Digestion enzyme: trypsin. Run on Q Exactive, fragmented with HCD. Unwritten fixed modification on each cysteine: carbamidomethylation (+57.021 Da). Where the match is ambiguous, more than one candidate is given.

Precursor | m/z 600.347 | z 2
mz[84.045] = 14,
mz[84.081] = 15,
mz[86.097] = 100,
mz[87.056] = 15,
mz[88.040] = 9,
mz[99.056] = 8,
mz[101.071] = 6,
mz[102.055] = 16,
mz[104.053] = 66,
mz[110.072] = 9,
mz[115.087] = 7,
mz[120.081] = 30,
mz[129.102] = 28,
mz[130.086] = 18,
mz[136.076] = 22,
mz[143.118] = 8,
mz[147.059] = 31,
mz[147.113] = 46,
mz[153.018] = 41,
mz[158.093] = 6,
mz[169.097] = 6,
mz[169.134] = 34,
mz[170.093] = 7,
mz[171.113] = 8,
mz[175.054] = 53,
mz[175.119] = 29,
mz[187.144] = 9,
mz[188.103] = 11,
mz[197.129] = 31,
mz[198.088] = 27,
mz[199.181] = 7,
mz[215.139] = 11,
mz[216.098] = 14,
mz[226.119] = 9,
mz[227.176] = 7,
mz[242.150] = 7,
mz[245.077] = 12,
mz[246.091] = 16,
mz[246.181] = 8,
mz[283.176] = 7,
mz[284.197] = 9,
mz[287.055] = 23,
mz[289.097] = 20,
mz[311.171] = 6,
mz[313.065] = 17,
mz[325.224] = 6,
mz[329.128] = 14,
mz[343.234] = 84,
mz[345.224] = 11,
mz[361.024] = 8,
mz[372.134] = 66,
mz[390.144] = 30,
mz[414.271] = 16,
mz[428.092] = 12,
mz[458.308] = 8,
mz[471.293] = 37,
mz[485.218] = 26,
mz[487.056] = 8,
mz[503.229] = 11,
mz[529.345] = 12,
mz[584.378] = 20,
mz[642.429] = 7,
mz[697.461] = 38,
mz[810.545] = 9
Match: (carb)-MNTILLGAPVK
Reliability: 0.90
Runners-up: n/a
PTMs: carbamylation on the N-terminus
Calculated monoisotopic mass: 1198.6744 Da
Share of listed intensity explained: 72%
Bonds covered: 10 of 10
Precursor neutral mass: 1198.679 Da
Stretches of unproven order: none
Identified fragments:
84.081,imm. K-NH3
86.097,imm. L/I
87.056,imm. N
104.053,imm. M
129.102,y1-H2O+
130.086,y1-NH3+
143.118,LG-CO internal
147.059,a1+
147.113,y1+
169.097,AP internal
169.134,PV-CO internal
171.113,LG internal
175.054,b1+
187.144,TI-CO internal
188.103,NT-CO internal
197.129,PV internal
198.088,NT-H2O internal
199.181,IL-CO internal
215.139,TI internal
216.098,NT internal
226.119,GAP internal
227.176,IL internal
242.150,LGA internal
246.181,y2+
284.197,LLG internal
289.097,b2+
325.224,y3-H2O+
343.234,y3+
372.134,b3-H2O+
390.144,b3+
414.271,y4+
471.293,y5+
485.218,b4-H2O+
503.229,b4+
584.378,y6+
697.461,y7+
810.545,y8+